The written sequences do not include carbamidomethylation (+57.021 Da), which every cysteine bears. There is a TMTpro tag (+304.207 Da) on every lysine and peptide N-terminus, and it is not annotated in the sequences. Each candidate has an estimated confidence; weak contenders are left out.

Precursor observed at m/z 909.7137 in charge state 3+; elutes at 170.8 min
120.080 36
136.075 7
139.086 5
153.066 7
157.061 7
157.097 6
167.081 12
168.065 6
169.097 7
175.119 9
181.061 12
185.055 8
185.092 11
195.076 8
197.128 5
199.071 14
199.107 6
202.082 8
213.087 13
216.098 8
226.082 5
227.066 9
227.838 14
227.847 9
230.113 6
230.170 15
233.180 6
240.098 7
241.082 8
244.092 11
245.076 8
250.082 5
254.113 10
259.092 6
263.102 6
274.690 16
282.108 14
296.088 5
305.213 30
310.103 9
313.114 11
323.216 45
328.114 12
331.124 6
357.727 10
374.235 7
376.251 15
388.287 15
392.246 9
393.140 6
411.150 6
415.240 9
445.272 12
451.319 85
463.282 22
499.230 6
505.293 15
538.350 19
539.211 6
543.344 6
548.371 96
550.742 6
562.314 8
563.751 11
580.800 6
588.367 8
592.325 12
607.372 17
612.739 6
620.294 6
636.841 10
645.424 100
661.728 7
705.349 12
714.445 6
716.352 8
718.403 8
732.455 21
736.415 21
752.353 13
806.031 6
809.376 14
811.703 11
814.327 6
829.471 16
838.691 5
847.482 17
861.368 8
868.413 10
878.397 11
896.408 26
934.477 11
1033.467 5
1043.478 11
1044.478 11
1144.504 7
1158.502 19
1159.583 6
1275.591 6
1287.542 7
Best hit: SAS(ph)S(ph)DT(ph)SEELNSQDSPPK (35%); alternatively SAS(ph)S(ph)DTS(ph)EELNSQDSPPK (30%); alternatively SAS(ph)SDT(ph)S(ph)EELNSQDSPPK (5%); alternatively SASS(ph)DT(ph)S(ph)EELNSQDSPPK (5%)
Precursor neutral mass: 2726.119 Da
Annotated peaks, taking the likeliest candidate: {"274.69": "y2(2+)", "305.21": "cleaved tag", "313.11": "SQD-H2O internal", "323.22": "y3(2+)", "331.12": "SQD internal", "357.73": "y4-H2O(2+)", "392.25": "b1", "415.24": "y5-H2O(2+)", "445.27": "b2-H2O", "451.32": "y1", "463.28": "b2", "548.37": "y2", "636.84": "y9-NH3(2+)", "645.42": "y3", "714.45": "y4-H2O", "732.46": "y4", "814.33": "b5-H3PO4", "829.47": "y5-H2O", "847.48": "y5", "1159.58": "y8-NH3"}

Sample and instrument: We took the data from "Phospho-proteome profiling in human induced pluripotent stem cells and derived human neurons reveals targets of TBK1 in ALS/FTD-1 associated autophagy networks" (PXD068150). Sample species: Homo sapiens. The sample: method: TMTpro 18-plex, Orbitrap HCD MS2. enzyme=trypsin. The method of fragmentation was HCD.